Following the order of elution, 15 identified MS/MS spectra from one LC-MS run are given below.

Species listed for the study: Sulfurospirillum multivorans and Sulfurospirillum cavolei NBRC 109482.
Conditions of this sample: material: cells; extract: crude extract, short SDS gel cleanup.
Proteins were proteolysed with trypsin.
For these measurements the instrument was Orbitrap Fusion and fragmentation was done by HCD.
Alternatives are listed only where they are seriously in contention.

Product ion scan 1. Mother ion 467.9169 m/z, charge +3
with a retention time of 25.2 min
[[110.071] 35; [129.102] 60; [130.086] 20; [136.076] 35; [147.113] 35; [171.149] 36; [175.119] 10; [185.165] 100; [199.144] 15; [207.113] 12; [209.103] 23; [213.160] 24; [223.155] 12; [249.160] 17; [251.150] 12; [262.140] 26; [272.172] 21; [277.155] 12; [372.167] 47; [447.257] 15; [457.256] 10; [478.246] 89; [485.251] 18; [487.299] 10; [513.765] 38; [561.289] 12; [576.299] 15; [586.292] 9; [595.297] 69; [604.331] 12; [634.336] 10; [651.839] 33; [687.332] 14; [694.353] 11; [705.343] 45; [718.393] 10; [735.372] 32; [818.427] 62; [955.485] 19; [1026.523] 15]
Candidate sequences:
1. VLYAHIEEGKDK (0.99)
What each peak is: 110.07 = H immonium; 129.10 = y1-18; 130.09 = y1-17; 136.08 = Y immonium; 147.11 = y1; 185.17 = a2; 209.10 = internal AH; 213.16 = b2; 223.16 = internal HI-28; 249.16 = internal LY-28; 251.15 = internal HI; 262.14 = y2; 277.16 = internal LY; 372.17 = internal YAH; 447.26 = b4; 478.25 = b8(2+); 485.25 = internal LYAH; 513.77 = y9(2+); 576.30 = y5; 586.29 = y10-18(2+); 595.30 = y10(2+); 651.84 = y11(2+); 687.33 = y6-18; 705.34 = y6; 818.43 = y7; 955.49 = b8; 1026.52 = y9

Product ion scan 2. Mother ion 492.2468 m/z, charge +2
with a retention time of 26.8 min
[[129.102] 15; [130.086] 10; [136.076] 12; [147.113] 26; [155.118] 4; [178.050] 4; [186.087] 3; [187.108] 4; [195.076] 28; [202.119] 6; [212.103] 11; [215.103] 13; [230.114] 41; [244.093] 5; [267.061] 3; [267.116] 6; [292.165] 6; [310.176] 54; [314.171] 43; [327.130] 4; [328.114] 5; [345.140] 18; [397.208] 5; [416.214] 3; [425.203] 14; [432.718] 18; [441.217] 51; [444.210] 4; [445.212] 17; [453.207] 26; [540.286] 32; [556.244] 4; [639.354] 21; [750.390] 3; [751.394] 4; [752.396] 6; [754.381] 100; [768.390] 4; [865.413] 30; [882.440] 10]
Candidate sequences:
1. TQDVVMYK (0.99)
What each peak is: 129.10 = y1-18; 130.09 = y1-17; 136.08 = Y immonium; 147.11 = y1; 187.11 = internal DV-28; 202.12 = a2; 212.10 = b2-18; 215.10 = internal DV; 230.11 = b2; 244.09 = internal QD; 292.17 = y2-18; 310.18 = y2; 314.17 = internal DVV; 327.13 = b3-18; 328.11 = b3-17; 345.14 = b3; 416.21 = a4; 432.72 = y7-18(2+); 441.22 = y3; 444.21 = b4; 445.21 = internal DVVM; 540.29 = y4; 639.35 = y5; 754.38 = y6; 865.41 = y7-17; 882.44 = y7

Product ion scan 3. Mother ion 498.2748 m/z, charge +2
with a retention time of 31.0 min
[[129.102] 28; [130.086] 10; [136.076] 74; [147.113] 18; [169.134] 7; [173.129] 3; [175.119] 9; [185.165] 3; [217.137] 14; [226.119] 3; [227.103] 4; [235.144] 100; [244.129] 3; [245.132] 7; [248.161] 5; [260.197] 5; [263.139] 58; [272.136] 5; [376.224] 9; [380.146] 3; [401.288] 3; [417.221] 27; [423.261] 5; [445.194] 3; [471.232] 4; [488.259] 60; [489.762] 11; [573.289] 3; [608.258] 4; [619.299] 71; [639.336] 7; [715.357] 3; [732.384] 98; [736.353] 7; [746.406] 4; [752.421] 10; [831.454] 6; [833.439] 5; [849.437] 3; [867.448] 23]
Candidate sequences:
1. KDLSEYIK (0.99)
What each peak is: 129.10 = y1-18; 130.09 = y1-17; 136.08 = Y immonium; 147.11 = y1; 226.12 = b2-18; 227.10 = b2-17; 244.13 = b2; 260.20 = y2; 380.15 = internal SEY; 423.26 = y3; 445.19 = internal DLSE; 489.76 = prec-17(2+); 573.29 = b5; 639.34 = y5; 736.35 = b6; 752.42 = y6; 849.44 = b7; 867.45 = y7
Likely interfering peptide: YVIMAGANR (2+), giving 175.12 = y1; 263.14 = b2; 376.22 = b3; 417.22 = y4; 488.26 = y5; 619.30 = y6; 732.38 = y7; 831.45 = y8

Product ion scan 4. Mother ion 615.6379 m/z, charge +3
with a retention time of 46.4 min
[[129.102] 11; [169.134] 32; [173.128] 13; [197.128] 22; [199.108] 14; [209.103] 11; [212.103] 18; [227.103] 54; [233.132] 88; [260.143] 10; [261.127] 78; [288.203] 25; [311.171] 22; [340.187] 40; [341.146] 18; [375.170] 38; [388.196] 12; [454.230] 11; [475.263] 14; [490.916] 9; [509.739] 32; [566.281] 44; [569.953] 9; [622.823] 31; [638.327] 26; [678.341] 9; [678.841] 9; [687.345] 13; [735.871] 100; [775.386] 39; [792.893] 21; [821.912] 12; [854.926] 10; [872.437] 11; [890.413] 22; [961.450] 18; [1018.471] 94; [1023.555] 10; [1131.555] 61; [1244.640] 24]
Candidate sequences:
1. M[Oxidation]LNPEILGADHYNVSR (0.99)
What each peak is: 197.13 = b2-64; 199.11 = internal PE-28; 212.10 = internal NP; 227.10 = internal PE; 233.13 = a2; 261.13 = b2; 311.17 = b3-64; 340.19 = internal PEI; 341.15 = internal NPE; 375.17 = b3; 388.20 = y6(2+); 454.23 = internal LNPE; 475.26 = y4; 490.92 = y13(3+); 509.74 = y9(2+); 566.28 = y10(2+); 622.82 = y11(2+); 638.33 = y5; 678.34 = y12-18(2+); 678.84 = y12-18(2+) M+1; 687.35 = y12(2+); 735.87 = y13(2+); 775.39 = y6; 792.89 = y14(2+); 890.41 = y7; 961.45 = y8; 1018.47 = y9; 1131.56 = y10; 1244.64 = y11

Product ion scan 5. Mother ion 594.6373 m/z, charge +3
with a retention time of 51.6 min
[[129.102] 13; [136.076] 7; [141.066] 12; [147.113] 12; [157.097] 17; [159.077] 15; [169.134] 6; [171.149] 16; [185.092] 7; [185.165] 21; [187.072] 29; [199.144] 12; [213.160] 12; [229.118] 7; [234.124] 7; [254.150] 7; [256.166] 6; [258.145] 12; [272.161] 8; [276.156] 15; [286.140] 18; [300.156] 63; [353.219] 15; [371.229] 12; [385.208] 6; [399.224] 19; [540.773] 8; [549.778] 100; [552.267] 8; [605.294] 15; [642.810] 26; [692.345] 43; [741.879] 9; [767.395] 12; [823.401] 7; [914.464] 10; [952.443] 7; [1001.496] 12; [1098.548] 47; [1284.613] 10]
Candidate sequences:
1. ADLVVGEPSFSKFEEK (0.99)
What each peak is: 129.10 = y1-18; 147.11 = y1; 157.10 = internal VG; 159.08 = a2; 171.15 = internal VV-28; 185.09 = internal PS; 185.17 = internal LV-28; 187.07 = b2; 199.14 = internal VV; 213.16 = internal LV; 229.12 = internal DL; 256.17 = internal VVG; 258.15 = y2-18; 272.16 = a3; 276.16 = y2; 286.14 = internal VGE; 300.16 = b3; 371.23 = a4; 385.21 = internal VVGE; 399.22 = b4; 540.77 = y9-18(2+); 549.78 = y9(2+); 552.27 = y4; 605.29 = y10-18(2+); 642.81 = y11(2+); 692.35 = y12(2+); 741.88 = y13(2+); 767.40 = y6; 914.46 = y7; 1001.50 = y8; 1098.55 = y9; 1284.61 = y11

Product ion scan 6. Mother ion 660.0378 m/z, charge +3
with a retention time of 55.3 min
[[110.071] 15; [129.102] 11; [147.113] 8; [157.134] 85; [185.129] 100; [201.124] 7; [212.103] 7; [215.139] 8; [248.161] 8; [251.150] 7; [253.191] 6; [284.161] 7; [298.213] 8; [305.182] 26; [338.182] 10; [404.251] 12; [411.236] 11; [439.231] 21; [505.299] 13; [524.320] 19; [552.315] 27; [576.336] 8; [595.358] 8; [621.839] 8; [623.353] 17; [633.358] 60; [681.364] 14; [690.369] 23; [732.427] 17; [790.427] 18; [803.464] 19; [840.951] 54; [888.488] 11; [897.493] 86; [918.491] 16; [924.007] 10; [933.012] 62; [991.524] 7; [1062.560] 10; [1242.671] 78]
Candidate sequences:
1. IALTSLHPNIDAVGATVGTK (0.99)
What each peak is: 110.07 = H immonium; 129.10 = y1-18; 147.11 = y1; 157.13 = a2; 185.13 = b2; 201.12 = internal SL; 212.10 = internal PN; 215.14 = internal LT; 248.16 = y2; 251.15 = internal LH; 298.21 = b3; 305.18 = y3; 338.18 = internal SLH; 404.25 = y4; 439.23 = internal TSLH; 505.30 = y5; 576.34 = y6; 621.84 = y13(2+); 633.36 = y7; 681.36 = y14-18(2+); 690.37 = y14(2+); 732.43 = y8; 790.43 = y16(2+); 803.46 = y9; 840.95 = y17(2+); 888.49 = y18-18(2+); 897.49 = y18(2+); 918.49 = y10; 924.01 = y19-18(2+); 933.01 = y19(2+); 1242.67 = y13

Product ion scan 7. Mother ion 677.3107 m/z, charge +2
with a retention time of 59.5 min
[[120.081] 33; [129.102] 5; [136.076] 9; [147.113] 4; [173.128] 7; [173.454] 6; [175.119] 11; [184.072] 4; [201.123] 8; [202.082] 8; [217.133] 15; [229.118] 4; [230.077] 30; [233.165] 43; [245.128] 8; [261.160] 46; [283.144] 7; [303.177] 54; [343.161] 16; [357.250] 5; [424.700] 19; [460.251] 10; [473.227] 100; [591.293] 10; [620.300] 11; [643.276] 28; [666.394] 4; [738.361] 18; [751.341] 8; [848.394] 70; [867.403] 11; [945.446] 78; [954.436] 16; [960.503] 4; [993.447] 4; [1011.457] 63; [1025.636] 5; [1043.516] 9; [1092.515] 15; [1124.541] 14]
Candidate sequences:
1. NDLGSEFMGLDR (0.99)
What each peak is: 120.08 = F immonium; 175.12 = y1; 202.08 = a2; 230.08 = b2; 343.16 = b3; 460.25 = y4; 591.29 = y5; 738.36 = y6; 867.40 = y7; 954.44 = y8; 993.45 = y9-18; 1011.46 = y9; 1124.54 = y10
Likely interfering peptide: LFFPPMTTDQR (2+), giving 261.16 = b2; 303.18 = y2; 620.30 = y5; 751.34 = y6; 848.39 = y7; 945.45 = y8; 1092.52 = y9

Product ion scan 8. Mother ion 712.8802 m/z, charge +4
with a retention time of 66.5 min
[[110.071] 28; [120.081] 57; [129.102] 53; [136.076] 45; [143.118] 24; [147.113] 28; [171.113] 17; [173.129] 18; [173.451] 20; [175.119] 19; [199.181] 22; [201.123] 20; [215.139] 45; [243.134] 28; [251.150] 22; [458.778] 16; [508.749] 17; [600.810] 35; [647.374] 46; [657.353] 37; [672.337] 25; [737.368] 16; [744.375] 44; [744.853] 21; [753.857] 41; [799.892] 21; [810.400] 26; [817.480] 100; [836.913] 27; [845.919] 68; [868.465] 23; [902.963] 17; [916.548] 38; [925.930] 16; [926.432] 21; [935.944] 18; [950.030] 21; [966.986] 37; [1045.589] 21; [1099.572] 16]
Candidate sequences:
1. HLQEEGKEPDIETIALEVGLSADKVK (0.90)
What each peak is: 110.07 = H immonium; 129.10 = y1-18; 143.12 = internal GL-28; 147.11 = y1; 171.11 = internal GL; 173.13 = internal LS-28; 201.12 = internal LS; 215.14 = internal TI; 243.13 = internal IE; 251.15 = b2; 458.78 = y9(2+); 647.37 = y6; 744.85 = b13-18(2+); 753.86 = b13(2+); 810.40 = b14(2+); 817.48 = y8; 836.91 = b15-18(2+); 845.92 = b15(2+); 916.55 = y9; 966.99 = b17(2+); 1045.59 = y10

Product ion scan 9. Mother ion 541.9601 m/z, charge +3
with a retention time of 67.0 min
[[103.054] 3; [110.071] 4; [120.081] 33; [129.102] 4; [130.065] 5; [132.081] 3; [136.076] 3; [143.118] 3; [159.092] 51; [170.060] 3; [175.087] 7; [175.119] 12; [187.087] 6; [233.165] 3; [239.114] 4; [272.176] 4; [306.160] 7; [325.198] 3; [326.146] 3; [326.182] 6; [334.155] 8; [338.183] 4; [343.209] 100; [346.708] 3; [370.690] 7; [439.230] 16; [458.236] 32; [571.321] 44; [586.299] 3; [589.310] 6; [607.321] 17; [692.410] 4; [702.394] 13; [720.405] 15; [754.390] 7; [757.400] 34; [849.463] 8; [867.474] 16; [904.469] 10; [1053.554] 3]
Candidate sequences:
1. LSHTPAIFWLDPAR (0.99)
What each peak is: 110.07 = H immonium; 120.08 = F immonium; 159.09 = W immonium; 175.12 = y1; 239.11 = internal HT; 306.16 = internal FW-28; 325.20 = y3-18; 326.15 = internal SHT; 326.18 = y3-17; 334.16 = internal FW; 338.18 = b3; 343.21 = y3; 370.69 = y6-17(2+); 439.23 = b4; 458.24 = y4; 571.32 = y5; 589.31 = b6-18; 607.32 = b6; 692.41 = a7; 702.39 = b7-18; 720.41 = b7; 757.40 = y6; 849.46 = b8-18; 867.47 = b8; 904.47 = y7; 1053.55 = b9

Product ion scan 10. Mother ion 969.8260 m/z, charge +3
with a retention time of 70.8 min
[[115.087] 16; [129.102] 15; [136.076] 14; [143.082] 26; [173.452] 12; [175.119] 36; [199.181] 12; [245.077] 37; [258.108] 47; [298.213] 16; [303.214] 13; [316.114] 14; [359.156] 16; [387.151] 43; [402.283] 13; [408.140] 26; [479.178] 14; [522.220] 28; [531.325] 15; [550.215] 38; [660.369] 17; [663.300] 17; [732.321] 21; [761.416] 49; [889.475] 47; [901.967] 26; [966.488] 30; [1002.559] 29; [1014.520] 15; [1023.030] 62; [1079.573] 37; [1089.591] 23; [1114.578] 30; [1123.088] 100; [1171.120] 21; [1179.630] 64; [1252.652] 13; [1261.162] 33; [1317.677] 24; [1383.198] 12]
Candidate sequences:
1. AADEYLSILEKLEDNNSLQTEEVKR (0.99)
What each peak is: 115.09 = a2; 136.08 = Y immonium; 143.08 = b2; 175.12 = y1; 245.08 = internal DE; 258.11 = b3; 303.21 = y2; 316.11 = internal ADE; 359.16 = a4; 387.15 = b4; 402.28 = y3; 408.14 = internal DEY; 479.18 = internal ADEY; 522.22 = a5; 531.33 = y4; 550.22 = b5; 660.37 = y5; 663.30 = b6; 732.32 = b7-18; 761.42 = y6; 889.48 = y7; 901.97 = y15(2+); 966.49 = y16(2+); 1002.56 = y8; 1014.52 = y17-17(2+); 1023.03 = y17(2+); 1079.57 = y18(2+); 1089.59 = y9; 1114.58 = y19-17(2+); 1123.09 = y19(2+); 1171.12 = y20-17(2+); 1179.63 = y20(2+); 1252.65 = y21-17(2+); 1261.16 = y21(2+); 1317.68 = y11; 1383.20 = y23(2+)

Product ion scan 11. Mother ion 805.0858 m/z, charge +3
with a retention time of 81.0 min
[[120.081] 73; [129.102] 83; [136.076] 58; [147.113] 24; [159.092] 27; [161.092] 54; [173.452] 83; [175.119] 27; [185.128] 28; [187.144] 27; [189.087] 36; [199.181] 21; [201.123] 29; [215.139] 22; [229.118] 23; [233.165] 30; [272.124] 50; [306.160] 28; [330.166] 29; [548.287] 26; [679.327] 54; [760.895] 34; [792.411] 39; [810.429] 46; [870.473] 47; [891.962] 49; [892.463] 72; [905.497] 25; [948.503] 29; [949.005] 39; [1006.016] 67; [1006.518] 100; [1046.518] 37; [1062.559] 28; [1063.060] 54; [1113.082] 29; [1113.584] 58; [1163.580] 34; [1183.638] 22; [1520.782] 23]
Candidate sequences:
1. TSTLDLYVAGTKEELLMIEMR (0.99)
What each peak is: 136.08 = Y immonium; 161.09 = a2; 175.12 = y1; 187.14 = internal TL-28; 189.09 = b2; 201.12 = internal LD-28; 215.14 = internal TL; 229.12 = internal LD; 272.12 = b3-18; 306.16 = y2; 330.17 = internal TLD; 548.29 = y4; 679.33 = y5; 760.90 = y13(2+); 792.41 = y6; 810.43 = y14(2+); 891.96 = y15(2+); 892.46 = y15(2+) M+1; 905.50 = y7; 948.50 = y16(2+); 949.01 = y16(2+) M+1; 1006.02 = y17(2+); 1006.52 = y17(2+) M+1; 1062.56 = y18(2+); 1063.06 = y18(2+) M+1; 1113.08 = y19(2+); 1113.58 = y19(2+) M+1; 1163.58 = y9; 1520.78 = y13

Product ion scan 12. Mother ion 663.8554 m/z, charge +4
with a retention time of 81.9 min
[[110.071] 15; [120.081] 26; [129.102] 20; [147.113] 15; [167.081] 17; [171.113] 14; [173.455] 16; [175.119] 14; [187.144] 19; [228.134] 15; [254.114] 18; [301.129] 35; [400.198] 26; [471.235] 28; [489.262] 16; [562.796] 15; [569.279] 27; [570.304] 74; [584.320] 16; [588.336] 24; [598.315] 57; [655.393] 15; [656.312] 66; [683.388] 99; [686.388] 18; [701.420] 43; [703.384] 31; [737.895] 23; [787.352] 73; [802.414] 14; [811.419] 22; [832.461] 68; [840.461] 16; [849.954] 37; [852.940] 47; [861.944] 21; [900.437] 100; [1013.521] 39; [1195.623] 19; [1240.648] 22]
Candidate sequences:
1. YHVAVLPSSPTFLNLILMSGAHER (0.99)
What each peak is: 110.07 = H immonium; 120.08 = F immonium; 171.11 = internal VA; 175.12 = y1; 228.13 = internal LN; 301.13 = b2; 400.20 = b3; 471.24 = b4; 569.28 = y5; 570.30 = b5; 655.39 = a6; 656.31 = y6; 683.39 = b6; 686.39 = internal PTFLNL; 787.35 = y7; 849.95 = y15(2+); 900.44 = y8; 1013.52 = y9; 1240.65 = y11

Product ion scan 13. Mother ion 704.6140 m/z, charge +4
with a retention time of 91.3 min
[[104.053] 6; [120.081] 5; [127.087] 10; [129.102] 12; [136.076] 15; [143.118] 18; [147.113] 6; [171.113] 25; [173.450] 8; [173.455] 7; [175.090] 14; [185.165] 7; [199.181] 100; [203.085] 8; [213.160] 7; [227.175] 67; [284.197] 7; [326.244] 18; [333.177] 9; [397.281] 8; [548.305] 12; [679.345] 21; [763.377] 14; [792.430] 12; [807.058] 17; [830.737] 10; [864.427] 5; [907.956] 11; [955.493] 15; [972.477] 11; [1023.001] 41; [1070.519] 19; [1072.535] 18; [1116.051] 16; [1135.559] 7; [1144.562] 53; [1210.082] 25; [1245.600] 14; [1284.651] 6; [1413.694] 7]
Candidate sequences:
1. IIVAMGSVTEC[Carbamidomethyl]LKETIDYLMSKGEK (0.99)
What each peak is: 104.05 = M immonium; 129.10 = y1-18; 136.08 = Y immonium; 143.12 = internal VA-28; 147.11 = y1; 171.11 = internal VA; 175.09 = internal AM-28; 185.17 = internal IV-28; 199.18 = a2; 203.09 = internal AM; 213.16 = internal IV; 227.18 = b2; 284.20 = internal IVA; 326.24 = b3; 333.18 = y3; 397.28 = b4; 548.31 = y5; 679.35 = y6; 763.38 = y20(3+); 792.43 = y7; 807.06 = y21(3+); 830.74 = y22(3+); 907.96 = y15(2+); 955.49 = y8; 972.48 = y16(2+); 1023.00 = y17(2+); 1070.52 = y9; 1072.54 = y18(2+); 1116.05 = y19(2+); 1135.56 = y20-18(2+); 1144.56 = y20(2+); 1210.08 = y21(2+); 1245.60 = y22(2+); 1284.65 = y11; 1413.69 = y12

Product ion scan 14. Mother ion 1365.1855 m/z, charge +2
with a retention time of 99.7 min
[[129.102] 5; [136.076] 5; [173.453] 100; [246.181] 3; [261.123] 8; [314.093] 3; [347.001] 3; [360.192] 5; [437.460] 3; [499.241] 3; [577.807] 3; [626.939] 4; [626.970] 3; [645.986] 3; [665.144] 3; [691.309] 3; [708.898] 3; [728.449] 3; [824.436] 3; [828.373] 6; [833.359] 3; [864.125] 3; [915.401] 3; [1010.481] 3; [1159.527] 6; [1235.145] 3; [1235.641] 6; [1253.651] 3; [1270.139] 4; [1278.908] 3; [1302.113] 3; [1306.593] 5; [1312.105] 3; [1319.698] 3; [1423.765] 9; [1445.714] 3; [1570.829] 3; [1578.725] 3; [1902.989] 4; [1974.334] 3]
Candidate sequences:
1. MEPYVAHSIMFPLFLEMGNYIVK (0.90)
What each peak is: 129.10 = y1-18; 136.08 = Y immonium; 246.18 = y2; 360.19 = internal PYV; 691.31 = b6; 824.44 = y7; 828.37 = b7; 915.40 = b8; 1010.48 = b9-18; 1159.53 = b10; 1235.15 = y21(2+); 1235.64 = y21(2+) M+1; 1306.59 = b11; 1423.77 = y12; 1570.83 = y13

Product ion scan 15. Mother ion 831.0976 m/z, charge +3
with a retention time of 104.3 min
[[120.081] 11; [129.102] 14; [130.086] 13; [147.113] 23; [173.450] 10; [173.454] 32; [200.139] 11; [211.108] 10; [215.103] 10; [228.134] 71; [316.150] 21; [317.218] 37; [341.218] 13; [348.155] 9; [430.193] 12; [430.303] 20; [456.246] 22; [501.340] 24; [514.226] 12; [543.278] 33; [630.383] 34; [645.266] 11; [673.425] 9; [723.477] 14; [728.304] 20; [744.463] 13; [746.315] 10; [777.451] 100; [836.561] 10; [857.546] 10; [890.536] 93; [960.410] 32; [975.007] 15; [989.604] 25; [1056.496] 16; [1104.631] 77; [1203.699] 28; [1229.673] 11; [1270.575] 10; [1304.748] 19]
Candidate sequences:
1. LNLDSPGSGTNMTVDVIFEALGIK (0.99)
What each peak is: 120.08 = F immonium; 129.10 = y1-18; 130.09 = y1-17; 147.11 = y1; 200.14 = a2; 211.11 = b2-17; 215.10 = internal VD; 228.13 = b2; 316.15 = internal LDS; 317.22 = y3; 341.22 = b3; 348.16 = internal FEA; 430.19 = internal NLDS; 430.30 = y4; 456.25 = b4; 501.34 = y5; 514.23 = internal PGSGTN; 543.28 = b5; 630.38 = y6; 777.45 = y7; 890.54 = y8; 975.01 = y19(2+); 989.60 = y9; 1056.50 = b11; 1104.63 = y10; 1203.70 = y11; 1270.58 = b13-18; 1304.75 = y12